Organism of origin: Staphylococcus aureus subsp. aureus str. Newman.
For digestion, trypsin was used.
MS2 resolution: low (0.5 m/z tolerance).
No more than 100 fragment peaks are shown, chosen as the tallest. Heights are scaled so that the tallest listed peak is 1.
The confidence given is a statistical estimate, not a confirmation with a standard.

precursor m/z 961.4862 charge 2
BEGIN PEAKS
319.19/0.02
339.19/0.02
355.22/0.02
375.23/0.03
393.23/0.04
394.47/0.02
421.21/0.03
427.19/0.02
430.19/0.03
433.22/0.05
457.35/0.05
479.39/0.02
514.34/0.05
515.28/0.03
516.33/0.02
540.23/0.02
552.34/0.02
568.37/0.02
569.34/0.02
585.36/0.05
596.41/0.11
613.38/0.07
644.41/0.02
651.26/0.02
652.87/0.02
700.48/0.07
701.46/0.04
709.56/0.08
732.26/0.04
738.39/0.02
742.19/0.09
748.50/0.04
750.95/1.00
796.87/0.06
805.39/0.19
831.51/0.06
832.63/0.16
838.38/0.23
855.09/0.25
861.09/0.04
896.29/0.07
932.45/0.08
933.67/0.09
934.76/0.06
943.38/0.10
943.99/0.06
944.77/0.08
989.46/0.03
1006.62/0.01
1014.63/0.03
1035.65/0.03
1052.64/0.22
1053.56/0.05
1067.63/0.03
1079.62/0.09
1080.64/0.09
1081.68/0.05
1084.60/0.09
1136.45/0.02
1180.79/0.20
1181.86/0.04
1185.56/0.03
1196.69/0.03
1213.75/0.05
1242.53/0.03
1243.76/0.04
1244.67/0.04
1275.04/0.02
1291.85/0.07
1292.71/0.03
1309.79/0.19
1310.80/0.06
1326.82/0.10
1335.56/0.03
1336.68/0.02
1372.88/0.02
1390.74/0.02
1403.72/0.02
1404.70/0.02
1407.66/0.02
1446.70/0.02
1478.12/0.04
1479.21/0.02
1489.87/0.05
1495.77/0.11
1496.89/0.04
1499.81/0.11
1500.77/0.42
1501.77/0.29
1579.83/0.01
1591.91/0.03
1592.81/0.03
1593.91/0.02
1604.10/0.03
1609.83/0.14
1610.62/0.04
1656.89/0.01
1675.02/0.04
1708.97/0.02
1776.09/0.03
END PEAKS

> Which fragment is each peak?
319.19: y3 +ATK; 433.22: y4 +N; 709.56: y6 +LY; 838.38: y7 +E; 1052.64: y9 +VD; 1180.79: y10 +K; 1309.79: y11 +E; 1495.77: y12 +W; 748.50: y12^2+; 1609.83: y13 +N; 805.39: y13^2+; 855.09: y14^2+ +V; 613.38: b5; 742.19: b6 +E; 1084.60: b9 +KVD; 1213.75: b10 +E; 1326.82: b11 +L; 1489.87: b12 +Y; 1675.02: b14 +NA; 1776.09: b15 +T; 1035.65: y9-17; 1291.85: y11-18; 1591.91: y13-18; 1592.81: y13-17; 1067.63: b9-17; 1196.69: b10-17; 1656.89: b14-18; 585.36: a5; 596.41: y5 or b5-17; 1053.56: y9 isotope; 1181.86: y10 isotope; 1310.80: y11 isotope; 1496.89: y12 isotope; 1593.91: y13-17 isotope

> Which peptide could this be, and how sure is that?
NVVNWEKVDELYNATK
Estimated confidence: confident
Runners-up: none

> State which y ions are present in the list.
y3, y4, y6, y7, y9, y10, y11, y12, y13 and y14.

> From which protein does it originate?
Superoxide dismutase [Mn/Fe] 1 (sodA, P0A0J1), residues 184 to 199.